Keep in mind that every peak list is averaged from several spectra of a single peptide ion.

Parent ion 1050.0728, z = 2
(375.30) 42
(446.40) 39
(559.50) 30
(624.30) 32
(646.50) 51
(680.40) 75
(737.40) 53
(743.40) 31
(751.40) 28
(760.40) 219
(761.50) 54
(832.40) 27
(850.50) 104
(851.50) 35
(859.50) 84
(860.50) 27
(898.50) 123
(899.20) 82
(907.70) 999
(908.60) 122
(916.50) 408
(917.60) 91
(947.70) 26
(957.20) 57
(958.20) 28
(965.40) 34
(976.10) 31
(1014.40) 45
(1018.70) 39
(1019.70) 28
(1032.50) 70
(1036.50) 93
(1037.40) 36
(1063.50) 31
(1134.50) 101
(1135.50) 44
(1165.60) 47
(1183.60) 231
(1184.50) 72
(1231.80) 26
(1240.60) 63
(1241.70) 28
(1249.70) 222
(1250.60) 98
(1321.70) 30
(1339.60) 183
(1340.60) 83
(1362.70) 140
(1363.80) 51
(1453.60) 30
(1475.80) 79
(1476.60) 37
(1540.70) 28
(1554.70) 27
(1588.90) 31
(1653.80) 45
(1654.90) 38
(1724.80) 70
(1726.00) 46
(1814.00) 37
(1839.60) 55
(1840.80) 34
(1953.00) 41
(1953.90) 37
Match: DAVPQLLIDAFGVNSLADLK (99%)
Chemical formula: C95H155N23O30
Bond coverage: 16 of 19
Residues whose order the peaks leave open: D1-A2, P4-Q5, D18-L19
What each peak is:
375.30,y3+
446.40,y4+
624.30,b6+
646.50,y6+
737.40,b7+
743.40,y7-NH3+
760.40,y7+
761.50,y7+ iso1
832.40,b8-H2O+
850.50,b8+
851.50,b8+ iso1
859.50,y8+
860.50,y8+ iso1
898.50,y9-H2O+ or y17-H2O++
907.70,y17++
916.50,y9+
917.60,y9+ iso1
957.20,y18++
965.40,b9+
1036.50,b10+
1037.40,b10+ iso1
1063.50,y10+
1134.50,y11+
1135.50,y11+ iso1
1165.60,b11-H2O+
1183.60,b11+
1184.50,b11+ iso1
1240.60,b12+
1241.70,b12+ iso1
1249.70,y12+
1250.60,y12+ iso1
1321.70,b13-H2O+
1339.60,b13+
1340.60,b13+ iso1
1362.70,y13+
1363.80,y13+ iso1
1453.60,b14+
1475.80,y14+
1540.70,b15+
1588.90,y15+
1653.80,b16+
1654.90,b16+ iso1
1724.80,b17+
1726.00,b17+ iso1
1814.00,y17+
1953.00,b19+
1953.90,b19+ iso1

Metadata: This one is from Schizosaccharomyces pombe. Peptide fragmentation: CID. Expect fragment mass errors of up to 0.5 m/z.